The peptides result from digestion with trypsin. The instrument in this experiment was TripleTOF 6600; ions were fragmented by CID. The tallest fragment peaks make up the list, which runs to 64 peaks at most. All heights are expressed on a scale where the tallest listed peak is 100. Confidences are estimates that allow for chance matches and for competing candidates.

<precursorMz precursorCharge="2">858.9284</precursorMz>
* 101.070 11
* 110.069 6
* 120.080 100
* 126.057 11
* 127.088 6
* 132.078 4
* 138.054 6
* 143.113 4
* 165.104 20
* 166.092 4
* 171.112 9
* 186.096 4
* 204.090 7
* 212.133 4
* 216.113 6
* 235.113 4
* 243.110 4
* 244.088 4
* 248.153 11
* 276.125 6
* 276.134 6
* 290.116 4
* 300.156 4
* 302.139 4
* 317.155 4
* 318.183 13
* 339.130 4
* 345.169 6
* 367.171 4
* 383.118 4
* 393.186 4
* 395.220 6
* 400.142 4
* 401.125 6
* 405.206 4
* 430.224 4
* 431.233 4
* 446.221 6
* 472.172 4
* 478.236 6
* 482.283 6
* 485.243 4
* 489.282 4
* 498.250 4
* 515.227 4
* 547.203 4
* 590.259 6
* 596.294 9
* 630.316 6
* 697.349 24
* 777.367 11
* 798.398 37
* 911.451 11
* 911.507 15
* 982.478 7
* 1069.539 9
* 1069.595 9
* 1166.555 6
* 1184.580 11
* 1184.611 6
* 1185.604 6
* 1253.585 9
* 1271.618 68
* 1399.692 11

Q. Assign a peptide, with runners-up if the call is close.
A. GLFQSDSALTTNSFTK (0.99)

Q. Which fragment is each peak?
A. {"101.070": "imm(Q)", "120.080": "imm(F)", "171.112": "b(2)", "276.134": "int FQ", "318.183": "b(3)", "596.294": "y(5)", "697.349": "y(6)", "798.398": "y(7)", "1069.539": "y(10)", "1166.555": "y(11)-H2O", "1184.580": "y(11)", "1253.585": "y(12)-H2O", "1271.618": "y(12)", "1399.692": "y(13)"}

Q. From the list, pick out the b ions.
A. b2 and b3.

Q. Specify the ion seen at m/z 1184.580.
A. m/z 1184.580 corresponds to y(11), i.e. the last 11 residues (DSALTTNSFTK), charge 1+.